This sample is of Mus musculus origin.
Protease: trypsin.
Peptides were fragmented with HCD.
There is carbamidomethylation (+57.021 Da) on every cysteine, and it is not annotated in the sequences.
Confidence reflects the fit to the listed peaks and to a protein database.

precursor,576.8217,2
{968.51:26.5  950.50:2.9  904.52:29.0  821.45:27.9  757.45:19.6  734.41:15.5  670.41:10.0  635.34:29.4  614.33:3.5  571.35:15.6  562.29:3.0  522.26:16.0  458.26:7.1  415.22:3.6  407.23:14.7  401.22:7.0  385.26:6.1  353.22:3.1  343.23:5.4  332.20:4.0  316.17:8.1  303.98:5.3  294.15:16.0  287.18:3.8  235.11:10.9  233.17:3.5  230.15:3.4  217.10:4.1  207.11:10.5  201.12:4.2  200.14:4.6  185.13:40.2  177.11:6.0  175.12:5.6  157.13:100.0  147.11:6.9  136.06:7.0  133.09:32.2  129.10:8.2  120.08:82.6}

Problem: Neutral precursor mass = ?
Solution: 1151.629 Da. Working: subtract the proton mass 1.00728 from the m/z, then multiply by 2.

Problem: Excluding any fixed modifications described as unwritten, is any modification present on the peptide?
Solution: Yes, report oxidation on M9.

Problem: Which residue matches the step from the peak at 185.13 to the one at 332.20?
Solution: The separation is 147.07, consistent with phenylalanine (F) at residue mass 147.07.

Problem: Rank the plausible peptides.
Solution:
#1 AIFSVLDLM[Oxidation]K (99%)

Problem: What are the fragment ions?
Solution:
m/z 120.08: imm F
m/z 129.10: y1-H2O
m/z 147.11: y1
m/z 157.13: a2
m/z 185.13: b2
m/z 207.11: int FS-CO
m/z 217.10: int FS-H2O
m/z 230.15: y2-CH4SO
m/z 235.11: int FS
m/z 294.15: y2
m/z 332.20: b3
m/z 343.23: y3-CH4SO
m/z 401.22: b4-H2O
m/z 407.23: y3
m/z 415.22: int SVLD
m/z 458.26: y4-CH4SO
m/z 522.26: y4
m/z 571.35: y5-CH4SO
m/z 635.34: y5
m/z 670.41: y6-CH4SO
m/z 734.41: y6
m/z 757.45: y7-CH4SO
m/z 821.45: y7
m/z 904.52: y8-CH4SO
m/z 950.50: y8-H2O
m/z 968.51: y8

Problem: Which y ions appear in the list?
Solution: y1, y2, y3, y4, y5, y6, y7 and y8.

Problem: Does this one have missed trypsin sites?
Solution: There are none.

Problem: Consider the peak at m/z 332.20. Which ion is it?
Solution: The ion observed at m/z 332.20 is b3. It represents the first 3 residues (AIF), charge 1+.